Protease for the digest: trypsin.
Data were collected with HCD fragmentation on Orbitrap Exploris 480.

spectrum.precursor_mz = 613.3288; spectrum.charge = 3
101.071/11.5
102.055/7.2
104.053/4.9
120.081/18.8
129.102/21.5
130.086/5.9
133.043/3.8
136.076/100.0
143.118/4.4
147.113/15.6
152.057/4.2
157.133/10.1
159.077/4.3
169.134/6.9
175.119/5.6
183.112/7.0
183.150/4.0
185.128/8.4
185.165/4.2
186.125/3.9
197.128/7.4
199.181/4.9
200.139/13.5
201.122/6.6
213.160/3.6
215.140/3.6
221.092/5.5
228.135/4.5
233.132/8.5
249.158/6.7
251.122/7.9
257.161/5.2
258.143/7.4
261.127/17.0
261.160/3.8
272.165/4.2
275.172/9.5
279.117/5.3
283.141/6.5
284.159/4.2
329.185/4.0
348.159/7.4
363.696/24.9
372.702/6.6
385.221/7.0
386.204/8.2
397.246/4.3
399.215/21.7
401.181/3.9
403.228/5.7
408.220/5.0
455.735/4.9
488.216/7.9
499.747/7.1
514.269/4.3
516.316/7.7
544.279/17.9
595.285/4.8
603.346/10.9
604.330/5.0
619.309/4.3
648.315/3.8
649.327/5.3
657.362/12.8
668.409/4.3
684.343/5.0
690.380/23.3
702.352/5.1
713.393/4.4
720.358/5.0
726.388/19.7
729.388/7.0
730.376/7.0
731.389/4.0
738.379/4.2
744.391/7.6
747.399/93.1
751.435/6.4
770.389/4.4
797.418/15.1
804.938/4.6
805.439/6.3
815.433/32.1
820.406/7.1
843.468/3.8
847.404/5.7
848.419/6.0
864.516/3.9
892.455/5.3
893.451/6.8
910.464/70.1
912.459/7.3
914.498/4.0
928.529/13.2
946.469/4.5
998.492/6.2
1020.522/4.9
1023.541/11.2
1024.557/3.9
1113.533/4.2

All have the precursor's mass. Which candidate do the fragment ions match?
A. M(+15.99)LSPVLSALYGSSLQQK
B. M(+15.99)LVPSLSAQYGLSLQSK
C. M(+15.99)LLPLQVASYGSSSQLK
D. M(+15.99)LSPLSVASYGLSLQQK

Answer: A

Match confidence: secure, 99%
Explained peaks: imm. Q = 101.071 | imm. M = 104.053 | y1-H2O = 129.102 | y1-NH3 = 130.086 | imm. Y = 136.076 | y1 = 147.113 | internal AL-CO = 157.133 | internal SA = 159.077 | internal LS-H2O = 183.112 | internal AL = 185.128 | internal VL-CO = 185.165 | b2-CH4SO = 197.128 | internal LS = 201.122 | internal VL = 213.160 | internal YG = 221.092 | a2 = 233.132 | y2-H2O = 257.161 | y2-NH3 = 258.143 | b2 = 261.127 | y2 = 275.172 | b3-CH4SO = 284.159 | b3 = 348.159 | y3-H2O = 385.221 | y3-NH3 = 386.204 | internal LSPV = 397.246 | y3 = 403.228 | y8++ = 455.735 | y4 = 516.316 | b5 = 544.279 | y5 = 603.346 | b6 = 657.362 | y6 = 690.380 | b7-H2O = 726.388 | y7-H2O = 729.388 | y7-NH3 = 730.376 | b7 = 744.391 | y7 = 747.399 | b8-CH4SO = 751.435 | b8-H2O = 797.418 | b8 = 815.433 | b9-CH4SO = 864.516 | y8-H2O = 892.455 | y8 = 910.464 | y9 = 1023.541